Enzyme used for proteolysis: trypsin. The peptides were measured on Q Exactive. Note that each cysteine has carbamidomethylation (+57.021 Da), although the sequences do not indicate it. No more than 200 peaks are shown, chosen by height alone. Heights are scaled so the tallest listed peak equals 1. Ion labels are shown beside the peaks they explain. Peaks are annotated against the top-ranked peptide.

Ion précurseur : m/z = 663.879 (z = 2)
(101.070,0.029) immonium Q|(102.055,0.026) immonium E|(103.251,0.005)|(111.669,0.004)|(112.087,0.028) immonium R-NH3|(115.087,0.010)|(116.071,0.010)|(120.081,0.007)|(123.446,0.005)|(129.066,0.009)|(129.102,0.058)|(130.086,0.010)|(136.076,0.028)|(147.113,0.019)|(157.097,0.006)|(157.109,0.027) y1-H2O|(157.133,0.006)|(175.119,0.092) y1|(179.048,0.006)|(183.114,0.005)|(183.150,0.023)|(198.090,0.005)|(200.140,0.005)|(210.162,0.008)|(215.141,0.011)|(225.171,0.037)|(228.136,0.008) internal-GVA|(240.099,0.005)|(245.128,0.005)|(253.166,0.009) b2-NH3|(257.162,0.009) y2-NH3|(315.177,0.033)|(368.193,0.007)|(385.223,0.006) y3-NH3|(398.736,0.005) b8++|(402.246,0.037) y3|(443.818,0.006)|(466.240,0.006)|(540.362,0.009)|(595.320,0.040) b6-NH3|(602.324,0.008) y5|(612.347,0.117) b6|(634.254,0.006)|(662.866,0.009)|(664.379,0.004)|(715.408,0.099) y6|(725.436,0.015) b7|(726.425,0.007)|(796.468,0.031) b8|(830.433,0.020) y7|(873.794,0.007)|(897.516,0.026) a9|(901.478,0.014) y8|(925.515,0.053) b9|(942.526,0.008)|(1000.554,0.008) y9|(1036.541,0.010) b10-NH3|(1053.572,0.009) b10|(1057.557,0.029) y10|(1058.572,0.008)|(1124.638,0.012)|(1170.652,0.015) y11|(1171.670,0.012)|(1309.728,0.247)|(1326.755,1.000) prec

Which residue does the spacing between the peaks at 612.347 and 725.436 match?
The step is 113.089; leucine or isoleucine (L/I) has residue mass 113.084 and matches it.

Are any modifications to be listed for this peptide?
No modification to report.

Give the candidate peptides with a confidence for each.
- RLGVADIAEQVR	99%

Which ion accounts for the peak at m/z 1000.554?
mz=1000.554; ion=y9; description=the last 9 residues (VADIAEQVR), charge 1+

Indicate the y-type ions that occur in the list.
y1, y3, y5, y6, y7, y8, y9, y10 and y11.

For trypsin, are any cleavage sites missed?
1, C-terminal to R1.